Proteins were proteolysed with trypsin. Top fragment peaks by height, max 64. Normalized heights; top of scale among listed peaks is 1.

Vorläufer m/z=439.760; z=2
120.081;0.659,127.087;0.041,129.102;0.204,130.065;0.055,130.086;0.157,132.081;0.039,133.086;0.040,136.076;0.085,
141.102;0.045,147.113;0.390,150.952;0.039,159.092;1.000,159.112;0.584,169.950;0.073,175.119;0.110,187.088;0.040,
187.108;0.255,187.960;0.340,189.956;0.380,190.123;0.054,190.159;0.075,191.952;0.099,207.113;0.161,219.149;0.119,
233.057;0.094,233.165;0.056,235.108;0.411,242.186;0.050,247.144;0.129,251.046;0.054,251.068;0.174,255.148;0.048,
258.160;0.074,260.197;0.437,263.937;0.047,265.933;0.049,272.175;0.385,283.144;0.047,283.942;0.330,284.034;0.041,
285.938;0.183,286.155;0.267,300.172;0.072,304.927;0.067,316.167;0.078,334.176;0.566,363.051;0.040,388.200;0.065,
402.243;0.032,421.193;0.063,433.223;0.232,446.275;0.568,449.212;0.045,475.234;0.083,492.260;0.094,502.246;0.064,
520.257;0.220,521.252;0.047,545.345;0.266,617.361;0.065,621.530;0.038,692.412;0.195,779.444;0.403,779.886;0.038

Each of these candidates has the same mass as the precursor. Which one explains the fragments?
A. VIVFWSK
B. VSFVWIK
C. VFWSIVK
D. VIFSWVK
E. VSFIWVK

B fits best. Per candidate, the matched b and y ions number 2 for A, 8 for B, 5 for C, 2 for D and 6 for E.

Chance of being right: 99%
Fragment assignments: imm(W) 159.092, imm(F) 120.081, a2 159.112, y3 446.275, b3 334.176, y2 260.197, internal SF 235.108, y6 779.444, y1 147.113, internal WI-CO 272.175, internal VW 286.155, y4 545.345, b2 187.108, internal FVW 433.223, internal SFVW 520.257, y1-H2O 129.102, y5 692.412, internal SF-CO 207.113, y1-NH3 130.086, internal FV 247.144, internal FV-CO 219.149, b3-H2O 316.167, internal VW-CO 258.160, internal WI 300.172, y2-H2O 242.186